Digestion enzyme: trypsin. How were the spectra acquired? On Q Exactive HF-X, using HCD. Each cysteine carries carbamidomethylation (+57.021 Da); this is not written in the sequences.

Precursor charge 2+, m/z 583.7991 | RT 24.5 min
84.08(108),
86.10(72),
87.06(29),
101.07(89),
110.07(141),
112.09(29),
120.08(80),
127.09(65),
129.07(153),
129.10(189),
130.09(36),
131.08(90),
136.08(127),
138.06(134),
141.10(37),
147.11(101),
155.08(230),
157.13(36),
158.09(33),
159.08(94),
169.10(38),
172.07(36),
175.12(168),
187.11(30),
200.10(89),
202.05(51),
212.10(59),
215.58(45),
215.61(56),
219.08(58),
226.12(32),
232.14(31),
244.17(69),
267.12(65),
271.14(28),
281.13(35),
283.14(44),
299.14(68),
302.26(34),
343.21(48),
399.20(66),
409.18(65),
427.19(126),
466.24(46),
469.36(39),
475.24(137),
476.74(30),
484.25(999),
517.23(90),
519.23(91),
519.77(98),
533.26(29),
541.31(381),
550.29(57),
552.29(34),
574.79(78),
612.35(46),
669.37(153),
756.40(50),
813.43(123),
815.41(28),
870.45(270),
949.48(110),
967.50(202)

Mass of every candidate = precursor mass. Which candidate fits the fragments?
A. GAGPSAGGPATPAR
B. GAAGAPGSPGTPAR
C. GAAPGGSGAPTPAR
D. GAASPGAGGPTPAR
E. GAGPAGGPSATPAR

Candidate C.

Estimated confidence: very strong, 99%
Fragment annotation: y11^2 = 484.25, y5 = 541.31, y10 = 870.45, int(PG) = 155.08, y11 = 967.50, y1 = 175.12, y7 = 669.37, b2 = 129.07, y11-H2O^2 = 475.24, int(PGGSGA) = 427.19, y9 = 813.43, y11-H2O = 949.48, y12^2 = 519.77, a2 = 101.07, b3 = 200.10, p-H2O^2 = 574.79, int(PGGS) = 299.14, int(PG-CO) = 127.09, int(PGG) = 212.10, y8 = 756.40, y3 = 343.21, y6 = 612.35, int(APGG) = 283.14, int(AP) = 169.10, int(AP-CO) = 141.10, y1-NH3 = 158.09, int(APG) = 226.12, immonium R-NH3 = 112.09